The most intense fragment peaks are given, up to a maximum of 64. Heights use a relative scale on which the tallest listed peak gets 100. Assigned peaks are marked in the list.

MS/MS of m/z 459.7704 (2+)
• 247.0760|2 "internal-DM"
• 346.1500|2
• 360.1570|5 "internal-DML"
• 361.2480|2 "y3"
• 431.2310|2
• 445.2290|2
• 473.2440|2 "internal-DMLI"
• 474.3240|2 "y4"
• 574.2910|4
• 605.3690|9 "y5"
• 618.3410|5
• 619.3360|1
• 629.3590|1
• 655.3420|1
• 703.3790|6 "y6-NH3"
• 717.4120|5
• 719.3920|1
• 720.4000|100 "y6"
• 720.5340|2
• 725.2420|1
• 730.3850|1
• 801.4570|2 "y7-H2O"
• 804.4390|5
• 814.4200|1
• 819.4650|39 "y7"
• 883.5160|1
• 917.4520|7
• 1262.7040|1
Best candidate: VVDMLITK
Est. probability: 99%
Competing matches: -
Modified residues: none; Elemental formula: C41H75N9O12S; Theoretical neutral mass: 917.5256 Da; Bonds covered: 5 of 7; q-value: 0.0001; Measured neutral mass: 917.526 Da; Order not fixed by the main ion series: I6-K8

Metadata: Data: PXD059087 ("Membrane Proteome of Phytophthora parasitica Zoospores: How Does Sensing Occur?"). The sample originates from Phytophthora nicotianae. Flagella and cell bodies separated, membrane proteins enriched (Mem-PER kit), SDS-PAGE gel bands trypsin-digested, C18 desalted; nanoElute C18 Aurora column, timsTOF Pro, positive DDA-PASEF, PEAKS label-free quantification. Sample details: material: zoospore flagella membrane fraction; time: zoospore stage; medium: V8 liquid medium, then 2% water agar for 7 days, zoospores released in water; extract: membrane-enriched (Mem-PER), SDS-PAGE gel band in-gel tryptic digest. The digest was prepared with trypsin. The mass spectrometer was timsTOF Pro.